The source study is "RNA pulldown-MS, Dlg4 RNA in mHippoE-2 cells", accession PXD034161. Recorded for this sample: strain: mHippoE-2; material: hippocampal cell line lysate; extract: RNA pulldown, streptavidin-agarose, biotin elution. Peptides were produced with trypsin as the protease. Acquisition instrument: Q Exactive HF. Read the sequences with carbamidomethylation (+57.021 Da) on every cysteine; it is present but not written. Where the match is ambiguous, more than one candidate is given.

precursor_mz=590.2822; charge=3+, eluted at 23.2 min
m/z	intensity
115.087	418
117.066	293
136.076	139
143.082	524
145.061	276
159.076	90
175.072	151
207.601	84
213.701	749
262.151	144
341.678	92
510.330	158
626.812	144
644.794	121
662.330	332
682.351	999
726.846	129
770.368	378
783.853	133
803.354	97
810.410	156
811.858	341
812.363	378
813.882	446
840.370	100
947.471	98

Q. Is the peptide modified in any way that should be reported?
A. No, none.

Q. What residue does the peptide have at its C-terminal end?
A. Arginine, R.

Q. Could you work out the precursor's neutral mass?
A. It comes to 1767.825 Da, via (m/z − 1.00728) × 3.

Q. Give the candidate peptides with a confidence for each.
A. AASSEAAPHHQPPPESR (99%)

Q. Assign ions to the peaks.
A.
262.151 → y2
682.351 → y6
341.678 → y6++
810.410 → y7
947.471 → y8
626.812 → y11++
662.330 → y12++
726.846 → y13++
770.368 → y14++
813.882 → y15++
143.082 → b2
115.087 → a2
159.076 → internal AS
175.072 → internal SS

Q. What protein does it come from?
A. Striated muscle-specific serine/threonine-protein kinase (Speg, Q62407), residues 2112 to 2128.

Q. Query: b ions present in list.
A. b2.

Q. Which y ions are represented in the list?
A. y2, y6, y7, y8, y11, y12, y13, y14 and y15.

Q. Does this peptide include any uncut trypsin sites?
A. No, none.